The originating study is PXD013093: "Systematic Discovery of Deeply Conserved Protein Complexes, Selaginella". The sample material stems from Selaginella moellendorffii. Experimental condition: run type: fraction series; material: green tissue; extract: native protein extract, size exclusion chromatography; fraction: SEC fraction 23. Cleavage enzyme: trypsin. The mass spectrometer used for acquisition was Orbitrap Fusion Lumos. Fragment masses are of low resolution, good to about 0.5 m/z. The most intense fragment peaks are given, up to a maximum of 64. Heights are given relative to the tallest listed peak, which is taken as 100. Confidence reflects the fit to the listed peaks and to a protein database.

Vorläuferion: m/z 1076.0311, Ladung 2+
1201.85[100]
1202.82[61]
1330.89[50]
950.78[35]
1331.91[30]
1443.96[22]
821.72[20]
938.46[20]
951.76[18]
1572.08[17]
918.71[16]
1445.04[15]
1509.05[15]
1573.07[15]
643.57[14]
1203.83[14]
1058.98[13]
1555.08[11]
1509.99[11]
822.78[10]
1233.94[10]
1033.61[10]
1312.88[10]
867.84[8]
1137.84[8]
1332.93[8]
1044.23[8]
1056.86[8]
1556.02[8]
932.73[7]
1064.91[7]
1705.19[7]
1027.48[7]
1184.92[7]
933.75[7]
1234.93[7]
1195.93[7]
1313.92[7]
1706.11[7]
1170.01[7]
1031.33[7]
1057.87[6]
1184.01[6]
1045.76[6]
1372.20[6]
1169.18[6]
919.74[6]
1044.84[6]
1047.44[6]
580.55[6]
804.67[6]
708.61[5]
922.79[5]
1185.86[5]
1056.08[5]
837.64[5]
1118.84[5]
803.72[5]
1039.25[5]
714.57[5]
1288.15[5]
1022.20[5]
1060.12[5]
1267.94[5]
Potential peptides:
1. YLFGVQIEPADGM[Oxidation]APVWNK (99%)
PTMs: oxidation on M13; Formula: C100H147N23O28S; Monoisotopic mass: 2150.0507 Da; Share of listed intensity explained: 69%; Cleavages seen: 9 of 18; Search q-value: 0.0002; Neutral mass: 2150.048 Da
Peak identities: y5 (643.57), y6 (714.57), y8 (918.71), y9 (1033.61), y11 (1201.85), y12 (1330.89), y13 (1443.96), y14 (1572.08), b5 (580.55), b6 (708.61), b7 (821.72), b8 (950.78), b10 (1118.84), b11 (1233.94), b14 (1509.05), b16 (1705.19), y12-H2O (1312.88), b7-H2O (803.72), b7-NH3 (804.67), b8-H2O (932.73), a8 (922.79), b7 isotope (822.78), y8 isotope (919.74), b8 isotope (951.76), y11 isotope (1202.82), b11 isotope (1234.93), y12 isotope (1331.91), y13 isotope (1445.04), b14 isotope (1509.99), y14 isotope (1573.07), b16 isotope (1706.11)